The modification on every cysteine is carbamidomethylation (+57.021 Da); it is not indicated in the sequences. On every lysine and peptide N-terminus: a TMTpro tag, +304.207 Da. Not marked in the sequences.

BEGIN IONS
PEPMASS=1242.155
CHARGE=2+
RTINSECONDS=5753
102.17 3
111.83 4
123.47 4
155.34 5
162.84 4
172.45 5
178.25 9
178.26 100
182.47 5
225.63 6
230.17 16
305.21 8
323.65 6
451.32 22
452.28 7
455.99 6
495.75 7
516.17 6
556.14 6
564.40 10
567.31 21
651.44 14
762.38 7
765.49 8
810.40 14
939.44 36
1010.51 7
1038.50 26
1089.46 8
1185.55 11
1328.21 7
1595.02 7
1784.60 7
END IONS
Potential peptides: {"FDGGEEVFLSGEFNSLK": "99%"}
Mods: only the fixed ones | Chemical formula: C101[13C]14H173N21[15N]4O35 | Monoisotopic mass: 2482.2877 Da | Backbone bonds with an ion: 9 of 16 | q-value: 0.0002 | Protein match: 2,4-dienoyl-CoA reductase [(3E)-enoyl-CoA-producing], mitochondrial (Decr1, Q9CQ62) | Location: 299-315 | Taxon: Mus musculus
Annotation:
y(1)	451.32
y(2)	564.40
y(3)	651.44
y(4)	765.49
b(1)	452.28
b(2)	567.31
b(5)	810.40
b(6)	939.44
b(7)	1038.50
a(7)	1010.51
whole tag	305.21

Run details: Species: Mus musculus. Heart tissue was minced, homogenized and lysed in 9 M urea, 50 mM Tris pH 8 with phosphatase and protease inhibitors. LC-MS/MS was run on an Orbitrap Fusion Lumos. Sample conditions: material: heart. Proteins were cut into peptides with trypsin. Spectra were acquired by HCD fragmentation; the instrument was Orbitrap Fusion Lumos.